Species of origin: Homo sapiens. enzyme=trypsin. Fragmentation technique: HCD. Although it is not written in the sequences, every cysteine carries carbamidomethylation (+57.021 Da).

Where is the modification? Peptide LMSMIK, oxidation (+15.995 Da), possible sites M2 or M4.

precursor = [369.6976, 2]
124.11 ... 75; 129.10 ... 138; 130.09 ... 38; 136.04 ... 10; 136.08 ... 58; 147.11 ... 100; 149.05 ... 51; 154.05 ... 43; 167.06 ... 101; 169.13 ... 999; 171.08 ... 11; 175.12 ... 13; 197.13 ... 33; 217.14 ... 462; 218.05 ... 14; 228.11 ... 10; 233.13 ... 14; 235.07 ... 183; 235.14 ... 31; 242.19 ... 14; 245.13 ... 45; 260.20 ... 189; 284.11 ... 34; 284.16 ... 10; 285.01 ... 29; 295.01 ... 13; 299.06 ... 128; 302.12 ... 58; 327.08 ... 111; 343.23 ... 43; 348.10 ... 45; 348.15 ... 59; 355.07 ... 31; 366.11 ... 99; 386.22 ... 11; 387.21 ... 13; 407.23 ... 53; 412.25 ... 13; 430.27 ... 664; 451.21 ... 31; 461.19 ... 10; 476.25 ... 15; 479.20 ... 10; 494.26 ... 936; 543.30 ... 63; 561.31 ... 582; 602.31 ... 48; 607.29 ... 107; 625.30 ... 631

b2 at 245.13, y3 at 407.23 and y4 at 494.26 can be explained by M4 but not by M2. Site: M4. Peptide: LMSM(ox)IK.

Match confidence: high
Fragment assignments: 494.26 -> y4, 430.27 -> y4-CH4SO, 625.30 -> y5, 561.31 -> y5-CH4SO, 217.14 -> a2, 260.20 -> y2, 235.07 -> int SM(ox), 129.10 -> y1-H2O, 607.29 -> y5-H2O, 147.11 -> y1, 366.11 -> int MSM(ox), 407.23 -> y3, 245.13 -> b2, 348.10 -> int MSM(ox)-H2O, 343.23 -> y3-CH4SO, 130.09 -> y1-NH3, 451.21 -> a4, 476.25 -> y4-H2O, 242.19 -> y2-H2O, 479.20 -> b4, 461.19 -> b4-H2O